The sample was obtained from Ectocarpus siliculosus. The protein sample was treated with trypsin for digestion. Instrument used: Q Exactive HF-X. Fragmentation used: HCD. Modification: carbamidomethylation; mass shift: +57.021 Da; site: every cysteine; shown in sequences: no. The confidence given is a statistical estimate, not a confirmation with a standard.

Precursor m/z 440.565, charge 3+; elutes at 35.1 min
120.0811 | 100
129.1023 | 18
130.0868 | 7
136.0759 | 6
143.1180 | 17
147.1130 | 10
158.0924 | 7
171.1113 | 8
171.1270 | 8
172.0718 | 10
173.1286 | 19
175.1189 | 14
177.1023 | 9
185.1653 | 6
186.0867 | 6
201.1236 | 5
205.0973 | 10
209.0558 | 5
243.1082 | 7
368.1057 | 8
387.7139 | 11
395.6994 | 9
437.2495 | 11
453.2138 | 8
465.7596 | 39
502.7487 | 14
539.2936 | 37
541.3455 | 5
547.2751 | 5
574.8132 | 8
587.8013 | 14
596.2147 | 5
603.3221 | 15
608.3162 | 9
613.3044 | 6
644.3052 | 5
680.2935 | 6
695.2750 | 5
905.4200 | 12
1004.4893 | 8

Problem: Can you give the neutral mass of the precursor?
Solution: It is 1318.673 Da, since (m/z − 1.00728) × 3 gives that value.

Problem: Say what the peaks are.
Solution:
175.12 y1 +R
387.71 y6++
437.25 y7++ +V
465.76 y8++ +G
539.29 y9++ +F
574.81 y10++ +A
603.32 y11++ +G
172.07 b2 +NG
243.11 b3 +A
158.09 y1-NH3
644.31 y5-NH3
177.10 int FG-CO
205.10 int FG
120.08 immonium F

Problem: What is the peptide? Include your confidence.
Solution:
- NGAFGVIENSRR (prob. 0.99)

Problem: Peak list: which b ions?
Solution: b2 and b3.

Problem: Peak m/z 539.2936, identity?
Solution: m/z 539.2936, ion y9++, the last 9 residues (FGVIENSRR), charge 2+.

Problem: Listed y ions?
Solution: y1, y6, y7, y8, y9, y10 and y11.

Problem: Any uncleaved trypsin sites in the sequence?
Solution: The peptide has 1, after R11.